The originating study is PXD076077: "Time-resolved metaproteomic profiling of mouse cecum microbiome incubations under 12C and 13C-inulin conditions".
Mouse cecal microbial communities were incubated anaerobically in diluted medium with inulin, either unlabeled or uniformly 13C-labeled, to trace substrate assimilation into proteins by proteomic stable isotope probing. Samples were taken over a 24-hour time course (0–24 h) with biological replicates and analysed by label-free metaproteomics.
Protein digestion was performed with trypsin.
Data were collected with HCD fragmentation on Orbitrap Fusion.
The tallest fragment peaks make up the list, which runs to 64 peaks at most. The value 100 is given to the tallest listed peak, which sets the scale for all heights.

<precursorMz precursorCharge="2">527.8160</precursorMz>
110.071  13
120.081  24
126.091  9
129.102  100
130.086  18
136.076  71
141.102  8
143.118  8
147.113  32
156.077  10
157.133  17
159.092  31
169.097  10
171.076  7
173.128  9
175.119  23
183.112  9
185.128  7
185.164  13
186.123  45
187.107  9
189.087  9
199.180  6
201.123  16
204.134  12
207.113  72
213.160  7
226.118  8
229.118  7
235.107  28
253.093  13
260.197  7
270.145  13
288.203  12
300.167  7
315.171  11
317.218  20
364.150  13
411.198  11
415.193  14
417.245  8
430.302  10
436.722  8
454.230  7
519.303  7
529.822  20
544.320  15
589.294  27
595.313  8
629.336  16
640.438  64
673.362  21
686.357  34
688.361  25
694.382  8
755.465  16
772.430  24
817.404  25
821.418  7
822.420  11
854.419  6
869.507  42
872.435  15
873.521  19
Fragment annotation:
y1 +K: 147.11
y2 +L: 260.20
y3 +G: 317.22
y4 +L: 430.30
y6 +PL: 640.44
y7 +D: 755.47
y8 +N: 869.51
b2 +GK: 186.12
b3 +N: 300.17
b4 +D: 415.19
y1-H2O: 129.10
y1-NH3: 130.09
b2-NH3: 169.10
precursor-NH3^2: 519.30
Putative peptide: GKNDPLLGLK, 0.99
Theoretical neutral mass: 1053.6182 Da
Cleavages seen: 7 of 9
Observed mass: 1053.617 Da
Probable second peptide in the scan: AYEVGDEIR, charge 2, m/z 526.26; its peaks: y1 175.12, b2 235.11, y2 288.20, b3 364.15, y3 417.25, y5 589.29, y6 688.36, y7 817.40